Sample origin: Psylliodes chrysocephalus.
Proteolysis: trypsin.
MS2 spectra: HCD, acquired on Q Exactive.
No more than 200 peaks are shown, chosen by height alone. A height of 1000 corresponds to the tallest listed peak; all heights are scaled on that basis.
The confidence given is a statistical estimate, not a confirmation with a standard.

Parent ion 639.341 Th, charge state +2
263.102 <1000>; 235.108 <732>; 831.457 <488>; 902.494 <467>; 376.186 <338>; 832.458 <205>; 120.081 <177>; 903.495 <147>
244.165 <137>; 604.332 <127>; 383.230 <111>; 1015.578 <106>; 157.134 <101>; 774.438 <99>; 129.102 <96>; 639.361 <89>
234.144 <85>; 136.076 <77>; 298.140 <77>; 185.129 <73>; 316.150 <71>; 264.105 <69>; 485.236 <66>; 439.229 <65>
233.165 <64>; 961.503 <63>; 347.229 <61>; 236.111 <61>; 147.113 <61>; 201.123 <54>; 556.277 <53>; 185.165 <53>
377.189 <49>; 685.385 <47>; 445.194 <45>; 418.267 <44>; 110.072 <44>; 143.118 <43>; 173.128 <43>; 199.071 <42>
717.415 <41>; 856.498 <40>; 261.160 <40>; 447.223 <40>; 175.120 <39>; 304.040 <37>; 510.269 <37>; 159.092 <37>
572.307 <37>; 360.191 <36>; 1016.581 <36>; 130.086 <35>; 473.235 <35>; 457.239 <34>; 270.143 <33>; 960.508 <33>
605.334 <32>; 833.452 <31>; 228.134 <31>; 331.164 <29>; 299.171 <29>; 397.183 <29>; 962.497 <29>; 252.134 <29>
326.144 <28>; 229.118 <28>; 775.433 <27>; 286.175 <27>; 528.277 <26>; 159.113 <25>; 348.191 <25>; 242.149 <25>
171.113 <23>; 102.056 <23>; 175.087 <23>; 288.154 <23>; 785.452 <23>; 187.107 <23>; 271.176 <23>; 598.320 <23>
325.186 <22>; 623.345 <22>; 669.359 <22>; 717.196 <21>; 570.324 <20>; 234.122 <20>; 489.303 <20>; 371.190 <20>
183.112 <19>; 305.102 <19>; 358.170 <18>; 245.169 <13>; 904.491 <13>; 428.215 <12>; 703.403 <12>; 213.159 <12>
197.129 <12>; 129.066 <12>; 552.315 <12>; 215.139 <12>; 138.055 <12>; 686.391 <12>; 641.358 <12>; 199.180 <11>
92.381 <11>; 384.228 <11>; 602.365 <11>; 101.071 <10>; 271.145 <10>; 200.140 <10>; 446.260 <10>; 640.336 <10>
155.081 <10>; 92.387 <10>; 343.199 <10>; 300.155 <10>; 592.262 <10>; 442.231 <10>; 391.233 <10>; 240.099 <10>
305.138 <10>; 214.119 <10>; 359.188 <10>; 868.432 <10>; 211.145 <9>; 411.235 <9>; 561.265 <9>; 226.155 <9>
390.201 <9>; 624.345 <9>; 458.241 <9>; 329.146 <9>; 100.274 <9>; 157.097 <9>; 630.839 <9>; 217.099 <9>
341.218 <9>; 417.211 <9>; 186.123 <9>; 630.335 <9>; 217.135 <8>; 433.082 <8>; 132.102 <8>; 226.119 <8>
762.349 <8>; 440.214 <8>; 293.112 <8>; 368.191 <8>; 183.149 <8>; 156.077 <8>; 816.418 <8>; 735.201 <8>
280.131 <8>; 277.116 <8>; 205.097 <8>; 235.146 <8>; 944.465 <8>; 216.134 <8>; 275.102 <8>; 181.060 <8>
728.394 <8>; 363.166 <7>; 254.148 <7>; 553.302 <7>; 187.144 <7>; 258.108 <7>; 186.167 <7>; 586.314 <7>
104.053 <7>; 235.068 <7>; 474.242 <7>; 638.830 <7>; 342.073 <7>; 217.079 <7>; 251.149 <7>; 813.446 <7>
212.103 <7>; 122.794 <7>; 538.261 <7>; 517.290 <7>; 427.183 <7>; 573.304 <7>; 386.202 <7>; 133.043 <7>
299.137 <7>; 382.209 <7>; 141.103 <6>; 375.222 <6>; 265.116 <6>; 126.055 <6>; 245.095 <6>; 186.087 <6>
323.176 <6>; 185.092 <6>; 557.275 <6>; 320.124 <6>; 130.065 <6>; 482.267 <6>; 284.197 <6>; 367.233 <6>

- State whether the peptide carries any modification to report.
  Yes. Modification list: formylation on S8.

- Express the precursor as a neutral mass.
  1276.667 Da. Working: subtract the proton mass 1.00728 from the m/z, then multiply by 2.

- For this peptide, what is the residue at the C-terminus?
  Lysine (K).

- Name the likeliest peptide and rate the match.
  DFLAGGIS[Formyl]AAISK (confidence 0.90)

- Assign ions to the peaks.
  b2 (263.10), a2 (235.11), y9 (831.46), y10 (902.49), b3 (376.19), y9 isotope (832.46), imm F (120.08), y10 isotope (903.50), y6 (604.33), y11 (1015.58), internal LA-CO (157.13), y8 (774.44), y1-H2O (129.10), y2 (234.14), internal LA (185.13), b2 isotope (264.11), internal FL-CO (233.17), y3 (347.23), a2 isotope (236.11), y1 (147.11), internal IS (201.12), b3 isotope (377.19), y4 (418.27), internal GI-CO (143.12), internal IS-CO (173.13), y7 (717.42), internal FL (261.16), b4 (447.22), y11 isotope (1016.58), y1-NH3 (130.09), y6 isotope (605.33), internal GGI (228.13), internal LAGG (299.17), internal IS[Formyl] (229.12), a3 (348.19), internal LAG (242.15), internal GI (171.11), y5 (489.30), internal IS[Formyl]AA (371.19), internal IS-H2O (183.11), y10 2nd isotope (904.49), internal AG (129.07), internal AG-CO (101.07), internal AAIS (343.20), internal IS[Formyl]A (300.16), internal S[Formyl]AA-H2O (240.10), b6 (561.27), precursor-H2O 2+ isotope (630.84), precursor-H2O 2+ (630.34), y2 isotope (235.15), y2-H2O (216.13), internal S[Formyl]AA (258.11), y6-H2O (586.31), y9-H2O (813.45), b2-H2O (245.10), internal AGG (186.09)

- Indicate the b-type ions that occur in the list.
  b2, b3, b4 and b6.